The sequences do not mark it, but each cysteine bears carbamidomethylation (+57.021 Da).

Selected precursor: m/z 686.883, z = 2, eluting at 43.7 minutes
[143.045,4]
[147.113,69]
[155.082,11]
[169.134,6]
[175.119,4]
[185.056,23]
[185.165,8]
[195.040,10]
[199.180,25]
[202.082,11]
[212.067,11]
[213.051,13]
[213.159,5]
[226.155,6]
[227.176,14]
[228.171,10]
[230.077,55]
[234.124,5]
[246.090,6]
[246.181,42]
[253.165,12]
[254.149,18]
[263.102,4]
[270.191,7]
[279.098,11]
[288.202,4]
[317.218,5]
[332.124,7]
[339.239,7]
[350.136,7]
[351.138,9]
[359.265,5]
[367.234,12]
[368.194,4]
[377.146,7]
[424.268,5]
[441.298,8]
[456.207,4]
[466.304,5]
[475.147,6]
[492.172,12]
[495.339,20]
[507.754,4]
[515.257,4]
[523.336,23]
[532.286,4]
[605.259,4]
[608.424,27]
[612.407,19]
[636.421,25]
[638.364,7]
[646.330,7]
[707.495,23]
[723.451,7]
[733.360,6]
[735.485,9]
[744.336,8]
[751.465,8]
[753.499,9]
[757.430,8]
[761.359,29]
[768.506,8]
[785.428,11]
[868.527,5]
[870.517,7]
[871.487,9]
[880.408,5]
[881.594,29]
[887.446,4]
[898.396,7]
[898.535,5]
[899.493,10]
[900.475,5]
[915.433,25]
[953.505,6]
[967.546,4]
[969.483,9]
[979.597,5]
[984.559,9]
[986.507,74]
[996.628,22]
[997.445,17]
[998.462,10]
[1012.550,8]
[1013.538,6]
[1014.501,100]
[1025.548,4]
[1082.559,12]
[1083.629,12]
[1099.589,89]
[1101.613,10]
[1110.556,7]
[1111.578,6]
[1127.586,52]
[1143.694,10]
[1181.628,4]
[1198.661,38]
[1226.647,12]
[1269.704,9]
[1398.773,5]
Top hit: DNFDLRPGVIVK, probability 99%
Modified residues: none
Molecular formula: C62H101N17O18
Calculated monoisotopic mass: 1371.7510 Da
Matched intensity: 61%
Species: Madurella mycetomatis
Order not fixed by the main ion series: D1-N2, P7-G8
What each peak is: 147.113 [y1], 155.082 [internal PG], 185.165 [internal VI-CO], 202.082 [a2], 212.067 [b2-H2O], 213.051 [b2-NH3], 213.159 [internal VI], 228.171 [y2-H2O], 230.077 [b2], 246.181 [y2], 254.149 [internal PGV], 263.102 [internal FD], 270.191 [internal LR], 359.265 [y3], 367.234 [internal PGVI], 377.146 [b3], 424.268 [internal LRPG], 441.298 [y8++], 466.304 [internal PGVIV], 475.147 [b4-NH3], 492.172 [b4], 507.754 [b9++], 532.286 [internal FDLR], 605.259 [b5], 612.407 [y6], 733.360 [a6], 744.336 [b6-NH3], 761.359 [b6], 768.506 [y7], 881.594 [y8], 915.433 [b8], 979.597 [y9-NH3], 986.507 [a9], 996.628 [y9], 1014.501 [b9], 1099.589 [a10], 1110.556 [b10-NH3], 1127.586 [b10], 1143.694 [y10], 1198.661 [a11], 1226.647 [b11]

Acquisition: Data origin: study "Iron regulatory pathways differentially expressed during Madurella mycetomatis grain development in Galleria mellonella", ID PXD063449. Sample organism: Madurella mycetomatis. Sample details: strain: MM55; material: mycelia; treatment: iron limitation; time: 7 days; medium: iron-deplete yeast nitrogen base with glucose and glutamine, pH 6.5; extract: SDS lysate, FASP tryptic digest. Proteins were cut into peptides with trypsin. Fragmentation was carried out by HCD, with Q Exactive as the instrument.